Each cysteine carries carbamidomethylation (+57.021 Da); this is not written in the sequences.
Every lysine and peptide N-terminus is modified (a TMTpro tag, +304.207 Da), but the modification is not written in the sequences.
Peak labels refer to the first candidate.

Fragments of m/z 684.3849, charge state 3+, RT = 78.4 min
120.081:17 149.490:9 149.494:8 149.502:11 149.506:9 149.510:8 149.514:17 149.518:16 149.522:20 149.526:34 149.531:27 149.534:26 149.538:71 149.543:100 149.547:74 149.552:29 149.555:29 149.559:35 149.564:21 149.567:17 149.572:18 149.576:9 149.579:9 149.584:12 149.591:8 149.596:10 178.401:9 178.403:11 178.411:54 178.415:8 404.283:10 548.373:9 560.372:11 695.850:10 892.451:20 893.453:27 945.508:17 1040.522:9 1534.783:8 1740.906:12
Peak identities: -
Candidate: unassigned

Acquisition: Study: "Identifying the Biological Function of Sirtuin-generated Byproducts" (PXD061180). Sample source (organism): Homo sapiens. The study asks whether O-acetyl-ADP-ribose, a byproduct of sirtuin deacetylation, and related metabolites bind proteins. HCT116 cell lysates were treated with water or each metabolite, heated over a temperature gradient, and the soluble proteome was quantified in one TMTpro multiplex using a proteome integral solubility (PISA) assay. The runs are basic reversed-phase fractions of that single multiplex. Conditions of this sample: strain: HCT116; material: cell lysate; extract: soluble fraction after 48-58 °C heat gradient; multiplexed treatments: water control, O-acetyl-ADP-ribose, ADP-ribose, nicotinamide, NAD, AMP (1 mM each). Peptides were produced with trypsin as the protease. These are HCD spectra acquired on Orbitrap Fusion Lumos.